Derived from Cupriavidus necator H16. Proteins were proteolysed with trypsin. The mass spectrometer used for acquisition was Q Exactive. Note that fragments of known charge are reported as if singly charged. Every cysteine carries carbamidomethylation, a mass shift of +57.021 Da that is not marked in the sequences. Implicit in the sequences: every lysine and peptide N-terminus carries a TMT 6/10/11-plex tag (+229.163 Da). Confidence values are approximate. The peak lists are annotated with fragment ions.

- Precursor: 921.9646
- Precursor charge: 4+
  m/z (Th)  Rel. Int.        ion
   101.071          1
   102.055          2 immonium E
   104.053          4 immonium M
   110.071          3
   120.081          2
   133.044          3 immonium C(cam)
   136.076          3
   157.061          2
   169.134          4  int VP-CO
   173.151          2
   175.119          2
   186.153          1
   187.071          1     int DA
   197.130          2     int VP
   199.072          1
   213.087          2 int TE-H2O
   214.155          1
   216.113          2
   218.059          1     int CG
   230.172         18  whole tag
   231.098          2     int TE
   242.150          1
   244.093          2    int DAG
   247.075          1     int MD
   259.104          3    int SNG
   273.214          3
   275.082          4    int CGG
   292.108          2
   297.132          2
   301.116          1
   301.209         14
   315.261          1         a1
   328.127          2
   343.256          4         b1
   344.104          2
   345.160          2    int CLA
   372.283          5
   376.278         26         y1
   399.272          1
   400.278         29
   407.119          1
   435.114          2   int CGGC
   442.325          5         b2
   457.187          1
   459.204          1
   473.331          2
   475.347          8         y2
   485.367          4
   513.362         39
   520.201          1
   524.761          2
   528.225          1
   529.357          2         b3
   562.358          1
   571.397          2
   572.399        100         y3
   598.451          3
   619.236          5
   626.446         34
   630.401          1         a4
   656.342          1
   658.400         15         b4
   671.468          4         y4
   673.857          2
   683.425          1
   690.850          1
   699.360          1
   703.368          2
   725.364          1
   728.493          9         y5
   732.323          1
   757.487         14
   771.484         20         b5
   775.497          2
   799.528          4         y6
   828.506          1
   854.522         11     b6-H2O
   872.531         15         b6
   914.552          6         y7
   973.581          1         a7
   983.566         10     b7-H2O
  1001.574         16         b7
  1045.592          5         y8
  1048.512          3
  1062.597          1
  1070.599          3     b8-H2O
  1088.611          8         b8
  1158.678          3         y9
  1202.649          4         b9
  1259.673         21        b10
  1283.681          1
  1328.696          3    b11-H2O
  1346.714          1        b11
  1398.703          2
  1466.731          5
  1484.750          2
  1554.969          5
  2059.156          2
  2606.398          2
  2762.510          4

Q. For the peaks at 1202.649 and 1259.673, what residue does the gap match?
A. A difference of 57.024 is observed; it matches glycine (G), residue mass 57.021.

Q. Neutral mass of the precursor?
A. M = (m/z − 1.00728) × 4 = 3683.829 Da.

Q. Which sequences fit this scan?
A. {"LVSEITESNGSSSMASVCGGCLALMDAGVPVK": 0.99}

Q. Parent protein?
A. Polyribonucleotide nucleotidyltransferase (pnp, Q0KCT4), residues 429 to 460.

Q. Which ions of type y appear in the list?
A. y1, y2, y3, y4, y5, y6, y7, y8 and y9.

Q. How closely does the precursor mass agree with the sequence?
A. The theoretical m/z is 921.9644, which gives an error of +0.2 ppm.

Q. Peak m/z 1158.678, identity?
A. The signal at m/z 1158.678 corresponds to y9, namely the last 9 residues (LMDAGVPVK), charge 1+.